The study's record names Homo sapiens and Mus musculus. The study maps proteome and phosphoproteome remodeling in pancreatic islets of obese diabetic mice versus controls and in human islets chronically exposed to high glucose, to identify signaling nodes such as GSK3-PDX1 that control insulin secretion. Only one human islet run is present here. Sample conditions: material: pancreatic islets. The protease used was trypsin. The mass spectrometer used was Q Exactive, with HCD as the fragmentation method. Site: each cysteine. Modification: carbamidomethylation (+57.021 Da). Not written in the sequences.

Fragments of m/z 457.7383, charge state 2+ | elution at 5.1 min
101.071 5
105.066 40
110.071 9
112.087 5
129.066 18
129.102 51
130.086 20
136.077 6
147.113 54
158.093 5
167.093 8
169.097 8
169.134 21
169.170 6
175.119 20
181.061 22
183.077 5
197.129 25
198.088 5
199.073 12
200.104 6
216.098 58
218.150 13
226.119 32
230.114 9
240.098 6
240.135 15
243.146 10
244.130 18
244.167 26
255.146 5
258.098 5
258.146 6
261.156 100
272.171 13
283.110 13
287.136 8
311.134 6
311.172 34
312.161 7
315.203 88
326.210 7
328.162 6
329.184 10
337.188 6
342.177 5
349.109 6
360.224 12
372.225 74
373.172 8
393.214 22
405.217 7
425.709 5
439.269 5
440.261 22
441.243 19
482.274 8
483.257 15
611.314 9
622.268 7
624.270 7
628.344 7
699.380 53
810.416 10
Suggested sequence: SQAQQPQK
Posterior probability: 0.98
Modifications: none
Chemical formula: C37H63N13O14
Calculated monoisotopic mass: 913.4617 Da
Explained intensity: 35%
Bonds covered: 4 of 7
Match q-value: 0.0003
Neutral mass: 913.462 Da
Residues the ladder does not order: S1-Q2, P6-Q7
Peak assignments:
101.071 5 Imm-Q
105.066 40 ?
110.071 9 ?
112.087 5 ?
129.066 18 ?
129.102 51 y(1)-H2O
130.086 20 y(1)-NH3
136.077 6 ?
147.113 54 y(1)
158.093 5 ?
167.093 8 ?
169.097 8 ?
169.134 21 ?
169.170 6 ?
175.119 20 ?
181.061 22 ?
183.077 5 ?
197.129 25 ?
198.088 5 b(2)-H2O
199.073 12 b(2)-NH3
200.104 6 ?
216.098 58 b(2)
218.150 13 ?
226.119 32 ?
230.114 9 ?
240.098 6 ?
240.135 15 ?
243.146 10 ?
244.130 18 ?
244.167 26 ?
255.146 5 ?
258.098 5 ?
258.146 6 y(2)-NH3
261.156 100 ?
272.171 13 ?
283.110 13 ?
287.136 8 b(3)
311.134 6 ?
311.172 34 ?
312.161 7 ?
315.203 88 ?
326.210 7 ?
328.162 6 int. QAQ
329.184 10 ?
337.188 6 ?
342.177 5 ?
349.109 6 ?
360.224 12 ?
372.225 74 y(3)
373.172 8 ?
393.214 22 ?
405.217 7 ?
425.709 5 ?
439.269 5 ?
440.261 22 ?
441.243 19 ?
482.274 8 y(4)-H2O
483.257 15 y(4)-NH3
611.314 9 y(5)-NH3
622.268 7 ?
624.270 7 ?
628.344 7 y(5)
699.380 53 y(6)
810.416 10 y(7)-NH3